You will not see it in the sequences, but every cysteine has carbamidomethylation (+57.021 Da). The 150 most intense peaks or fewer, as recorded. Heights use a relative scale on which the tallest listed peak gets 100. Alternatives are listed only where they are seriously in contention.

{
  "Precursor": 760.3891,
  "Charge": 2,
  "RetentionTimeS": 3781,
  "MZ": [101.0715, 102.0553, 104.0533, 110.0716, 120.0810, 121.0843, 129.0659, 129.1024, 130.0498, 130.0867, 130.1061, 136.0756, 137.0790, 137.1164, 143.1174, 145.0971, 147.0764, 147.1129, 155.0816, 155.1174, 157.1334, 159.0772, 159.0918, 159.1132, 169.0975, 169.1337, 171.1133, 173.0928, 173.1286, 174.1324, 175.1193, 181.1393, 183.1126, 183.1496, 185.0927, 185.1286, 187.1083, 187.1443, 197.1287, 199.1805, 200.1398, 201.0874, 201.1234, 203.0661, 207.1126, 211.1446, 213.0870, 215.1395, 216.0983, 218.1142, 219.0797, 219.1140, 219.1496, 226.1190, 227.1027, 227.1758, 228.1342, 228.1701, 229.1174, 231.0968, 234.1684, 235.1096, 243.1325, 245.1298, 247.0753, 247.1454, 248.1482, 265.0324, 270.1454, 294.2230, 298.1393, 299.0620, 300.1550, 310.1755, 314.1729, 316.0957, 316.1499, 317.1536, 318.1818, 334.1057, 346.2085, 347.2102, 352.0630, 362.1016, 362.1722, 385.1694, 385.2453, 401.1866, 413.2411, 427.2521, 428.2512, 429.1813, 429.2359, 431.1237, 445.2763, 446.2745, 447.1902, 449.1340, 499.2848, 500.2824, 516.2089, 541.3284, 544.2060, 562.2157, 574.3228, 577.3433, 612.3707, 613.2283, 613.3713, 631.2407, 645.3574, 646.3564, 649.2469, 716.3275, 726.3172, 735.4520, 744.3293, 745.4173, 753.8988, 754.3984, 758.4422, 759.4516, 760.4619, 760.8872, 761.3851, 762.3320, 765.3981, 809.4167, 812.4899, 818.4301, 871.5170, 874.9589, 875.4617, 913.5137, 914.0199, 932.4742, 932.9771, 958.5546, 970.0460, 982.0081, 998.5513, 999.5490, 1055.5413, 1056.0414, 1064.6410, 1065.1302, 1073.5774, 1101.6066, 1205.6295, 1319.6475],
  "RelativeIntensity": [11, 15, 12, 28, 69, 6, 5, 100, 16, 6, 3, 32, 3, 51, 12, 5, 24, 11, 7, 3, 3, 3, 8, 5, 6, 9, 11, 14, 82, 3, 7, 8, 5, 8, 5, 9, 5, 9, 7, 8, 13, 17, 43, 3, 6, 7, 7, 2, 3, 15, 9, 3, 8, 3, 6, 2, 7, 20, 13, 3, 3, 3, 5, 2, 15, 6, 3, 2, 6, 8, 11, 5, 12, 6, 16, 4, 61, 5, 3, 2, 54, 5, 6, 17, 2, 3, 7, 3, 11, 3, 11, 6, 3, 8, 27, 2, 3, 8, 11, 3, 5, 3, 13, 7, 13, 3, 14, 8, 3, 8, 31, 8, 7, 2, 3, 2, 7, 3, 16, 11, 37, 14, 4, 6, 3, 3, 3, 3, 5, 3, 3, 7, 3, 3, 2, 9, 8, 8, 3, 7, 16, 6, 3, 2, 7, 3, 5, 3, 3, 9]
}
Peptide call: SLDMDSIIAEVKAQ (confident)
Mass error: +2.4 ppm
Explained intensity: 44%
Taxon: Homo sapiens
Observed mass: 1518.764 Da
Peaks accounted for: y1 (147.0764); y2 (218.1142); y3 (346.2085); y4 (445.2763); y5 (574.3228); y6 (645.3574); y7 (758.4422); y8 (871.5170); y9 (958.5546); y10 (1073.5774); y12 (1319.6475); b2 (201.1234); b3 (316.1499); b4 (447.1902); b5 (562.2157); b6 (649.2469); b7 (762.3320); y1-H2O (129.0659); y1-NH3 (130.0498); y2-NH3 (201.0874); y4-NH3 (428.2512); b2-H2O (183.1126); b3-H2O (298.1393); b4-H2O (429.1813); b5-H2O (544.2060); b6-H2O (631.2407); b7-H2O (744.3293); a2 (173.1286); internal AEV (300.1550); internal IAE (314.1729); internal MDS-H2O (316.0957); internal MDS (334.1057); internal DMD (362.1016); internal SIIA (385.2453); internal IAEV (413.2411); internal IIAE (427.2521); internal DSII (429.2359); internal DMDS (449.1340); Imm-Q (101.0715); Imm-E (102.0553); Imm-M (104.0533); a2 isotope (174.1324); b3 isotope (317.1536); y3 isotope (347.2102); y6 isotope (646.3564); y7 isotope (759.4516); y7 2nd isotope (760.4619)

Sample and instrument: Organism of origin: Homo sapiens. Sample conditions: strain: MCF-7; material: cell lysate; method: SILAC, Q Exactive; silac pair: MCF-7 vs MCF-7 control. The spectra were recorded with HCD fragmentation.